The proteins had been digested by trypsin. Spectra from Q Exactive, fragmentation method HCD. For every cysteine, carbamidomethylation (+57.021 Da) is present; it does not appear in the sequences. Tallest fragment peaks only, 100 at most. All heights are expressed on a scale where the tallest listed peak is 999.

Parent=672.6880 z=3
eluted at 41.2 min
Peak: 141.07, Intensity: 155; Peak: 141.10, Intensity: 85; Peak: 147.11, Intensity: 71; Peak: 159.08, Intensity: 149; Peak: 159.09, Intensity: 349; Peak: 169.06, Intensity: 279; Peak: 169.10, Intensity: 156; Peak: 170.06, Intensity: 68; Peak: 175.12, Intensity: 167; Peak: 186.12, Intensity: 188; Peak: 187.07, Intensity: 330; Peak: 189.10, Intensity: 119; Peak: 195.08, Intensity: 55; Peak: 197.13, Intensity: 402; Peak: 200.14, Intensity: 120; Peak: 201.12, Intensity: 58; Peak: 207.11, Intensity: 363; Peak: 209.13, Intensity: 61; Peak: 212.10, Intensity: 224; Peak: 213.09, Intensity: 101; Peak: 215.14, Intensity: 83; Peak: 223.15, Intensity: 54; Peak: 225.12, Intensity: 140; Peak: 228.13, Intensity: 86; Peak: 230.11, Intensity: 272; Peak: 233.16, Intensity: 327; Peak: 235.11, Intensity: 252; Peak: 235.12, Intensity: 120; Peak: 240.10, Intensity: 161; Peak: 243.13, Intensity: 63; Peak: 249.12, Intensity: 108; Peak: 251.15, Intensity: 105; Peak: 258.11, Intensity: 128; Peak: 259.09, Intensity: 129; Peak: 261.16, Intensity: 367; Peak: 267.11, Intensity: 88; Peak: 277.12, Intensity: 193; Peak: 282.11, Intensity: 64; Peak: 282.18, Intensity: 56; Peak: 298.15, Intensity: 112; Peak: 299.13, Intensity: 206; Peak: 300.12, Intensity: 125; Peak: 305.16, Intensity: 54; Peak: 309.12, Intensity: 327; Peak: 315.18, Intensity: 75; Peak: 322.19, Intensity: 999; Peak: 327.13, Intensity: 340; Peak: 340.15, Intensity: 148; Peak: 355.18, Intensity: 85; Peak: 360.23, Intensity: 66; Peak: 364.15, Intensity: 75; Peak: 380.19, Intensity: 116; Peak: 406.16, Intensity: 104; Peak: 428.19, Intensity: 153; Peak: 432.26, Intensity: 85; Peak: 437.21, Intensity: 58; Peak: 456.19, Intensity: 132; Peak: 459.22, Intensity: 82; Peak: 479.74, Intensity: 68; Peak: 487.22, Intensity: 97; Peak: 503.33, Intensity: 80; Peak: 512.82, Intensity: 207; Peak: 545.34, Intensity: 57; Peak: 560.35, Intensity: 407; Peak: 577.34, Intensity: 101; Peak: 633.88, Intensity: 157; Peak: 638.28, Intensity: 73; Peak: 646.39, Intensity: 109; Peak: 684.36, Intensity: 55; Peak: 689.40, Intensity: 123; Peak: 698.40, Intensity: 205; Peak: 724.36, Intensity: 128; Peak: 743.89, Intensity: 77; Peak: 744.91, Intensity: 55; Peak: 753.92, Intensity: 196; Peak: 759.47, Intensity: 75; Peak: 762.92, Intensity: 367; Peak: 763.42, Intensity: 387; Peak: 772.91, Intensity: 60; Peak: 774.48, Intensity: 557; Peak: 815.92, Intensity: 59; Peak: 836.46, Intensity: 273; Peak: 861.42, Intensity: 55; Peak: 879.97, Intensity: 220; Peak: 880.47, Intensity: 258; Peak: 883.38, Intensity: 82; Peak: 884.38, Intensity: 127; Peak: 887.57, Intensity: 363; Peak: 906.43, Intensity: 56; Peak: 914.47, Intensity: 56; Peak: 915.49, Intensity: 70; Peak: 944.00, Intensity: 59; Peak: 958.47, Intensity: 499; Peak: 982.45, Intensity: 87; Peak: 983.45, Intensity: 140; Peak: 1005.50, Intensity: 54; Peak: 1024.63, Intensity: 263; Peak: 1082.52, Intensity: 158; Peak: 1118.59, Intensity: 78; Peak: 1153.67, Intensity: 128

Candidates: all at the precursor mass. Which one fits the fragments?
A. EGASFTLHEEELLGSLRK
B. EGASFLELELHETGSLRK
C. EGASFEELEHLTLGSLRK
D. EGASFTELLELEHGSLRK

Answer: C
Match counts for b and y ions: 10 for A, 10 for B, 18 for C and 10 for D.

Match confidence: firm
Annotated peaks:
y1: 147.11
a2: 159.08
b2-H2O: 169.06
b2: 187.07
y3-NH3++: 200.14
a3: 230.11
b3-H2O: 240.10
b3: 258.11
b4-H2O: 327.13
int(SFE): 364.15
int(LEH): 380.19
int(FEE): 406.16
y4: 503.33
y9++: 512.82
y5: 560.35
y10++: 577.34
y11++: 633.88
y12-H2O++: 689.40
y12++: 698.40
y13-H2O++: 753.92
y13++: 762.92
y13++ M+1: 763.42
y7: 774.48
y14++: 836.46
y15++: 879.97
y15++ M+1: 880.47
y8: 887.57
y16++: 915.49
y17++: 944.00
y9: 1024.63
y10: 1153.67